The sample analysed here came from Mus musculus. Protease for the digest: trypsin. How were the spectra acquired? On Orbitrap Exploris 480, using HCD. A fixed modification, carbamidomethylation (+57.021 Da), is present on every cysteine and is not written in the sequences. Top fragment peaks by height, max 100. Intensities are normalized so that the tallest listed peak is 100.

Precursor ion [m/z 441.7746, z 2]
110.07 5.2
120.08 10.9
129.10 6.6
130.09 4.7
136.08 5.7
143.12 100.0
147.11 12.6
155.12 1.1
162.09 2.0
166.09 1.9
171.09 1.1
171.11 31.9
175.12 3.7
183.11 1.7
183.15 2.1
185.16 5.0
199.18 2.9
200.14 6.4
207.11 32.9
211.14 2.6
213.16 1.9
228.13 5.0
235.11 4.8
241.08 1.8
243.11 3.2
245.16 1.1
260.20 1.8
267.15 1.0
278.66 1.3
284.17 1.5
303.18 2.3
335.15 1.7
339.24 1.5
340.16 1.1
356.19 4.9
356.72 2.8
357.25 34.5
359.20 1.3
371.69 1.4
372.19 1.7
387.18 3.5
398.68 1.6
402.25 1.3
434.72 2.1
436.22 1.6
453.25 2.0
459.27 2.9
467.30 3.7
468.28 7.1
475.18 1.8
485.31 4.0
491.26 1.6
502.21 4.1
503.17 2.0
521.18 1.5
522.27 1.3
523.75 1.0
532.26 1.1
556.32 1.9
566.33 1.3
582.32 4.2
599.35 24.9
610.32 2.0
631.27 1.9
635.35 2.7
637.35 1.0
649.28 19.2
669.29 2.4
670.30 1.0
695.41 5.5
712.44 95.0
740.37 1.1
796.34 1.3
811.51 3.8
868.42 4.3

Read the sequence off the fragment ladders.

The neutral mass of the precursor (m/z 441.7746, 2+) is 881.535 Da.

Starting from water plus a proton (19.018), the y series reads from the C-terminus:
y1 147.11: +128.09 = K
y2 260.20: +113.09 = L/I
y3 357.25: +97.05 = P
y4 485.31: +128.06 = Q
y5 599.35: +114.04 = N
y6 712.44: +113.09 = L/I
y7 811.51: +99.07 = V
Between the last y ion and the whole peptide (MH+): 71.03 = A

We match the spectrum to AVLNQPLK, calculated mass 881.533 Da. Caveat: nothing in these steps tells L from I.

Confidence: 99%
Interpreted peaks: {"147.11": "y1 +K", "260.20": "y2 +L", "357.25": "y3 +P", "485.31": "y4 +Q", "599.35": "y5 +N", "712.44": "y6 +L", "356.72": "y6²⁺", "811.51": "y7 +V", "171.11": "b2 +AV", "129.10": "y1-H2O", "130.09": "y1-NH3", "339.24": "y3-H2O", "467.30": "y4-H2O", "468.28": "y4-NH3", "582.32": "y5-NH3", "695.41": "y6-NH3", "143.12": "a2", "183.15": "int. PL-CO", "185.16": "int. VL-CO", "200.14": "int. LN-CO", "211.14": "int. PL", "213.16": "int. VL", "228.13": "int. LN", "243.11": "int. NQ", "340.16": "int. NQP", "356.19": "int. LNQ", "453.25": "int. LNQP"}